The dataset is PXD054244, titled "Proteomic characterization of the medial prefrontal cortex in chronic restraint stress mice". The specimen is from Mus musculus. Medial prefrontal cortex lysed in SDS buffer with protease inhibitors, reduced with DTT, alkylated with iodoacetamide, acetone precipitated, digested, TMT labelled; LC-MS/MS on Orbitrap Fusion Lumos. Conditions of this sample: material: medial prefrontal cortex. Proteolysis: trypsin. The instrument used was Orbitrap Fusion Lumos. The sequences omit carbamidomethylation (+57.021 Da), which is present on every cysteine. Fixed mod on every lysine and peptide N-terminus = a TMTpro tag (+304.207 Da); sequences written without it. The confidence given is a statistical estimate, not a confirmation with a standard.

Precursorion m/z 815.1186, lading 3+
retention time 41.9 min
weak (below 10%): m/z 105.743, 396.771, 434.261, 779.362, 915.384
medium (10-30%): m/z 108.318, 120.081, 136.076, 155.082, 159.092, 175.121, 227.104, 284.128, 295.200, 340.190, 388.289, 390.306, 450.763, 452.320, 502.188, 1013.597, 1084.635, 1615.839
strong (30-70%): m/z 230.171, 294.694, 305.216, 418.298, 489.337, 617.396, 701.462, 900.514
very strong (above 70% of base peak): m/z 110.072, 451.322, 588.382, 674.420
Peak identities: y1 = 451.322, y2 = 588.382, y2^2 = 294.694, y3 = 701.462, b1 = 418.298, b2 = 489.337, b3 = 617.396, b4 = 674.420, b6 = 900.514, b7 = 1013.597, b8 = 1084.635, a1 = 390.306, internal GP = 155.082, internal PE = 227.104, internal GPE = 284.128, internal PEL = 340.190, immonium H = 110.072, cleaved tag = 305.216
Ranked matches:
* LAQGPELAEDDADLLHK: confident, 99%
Modified residues: only the fixed ones
Chemical formula: C95[13C]14H177N23[15N]4O35
Monoisotopic mass: 2442.3251 Da
Precursor mass error: +3.6 ppm
Protein match: Actin-binding protein WASF1 (Wasf1, Q8R5H6)
Protein's organism: Mus musculus
Neutral mass: 2442.334 Da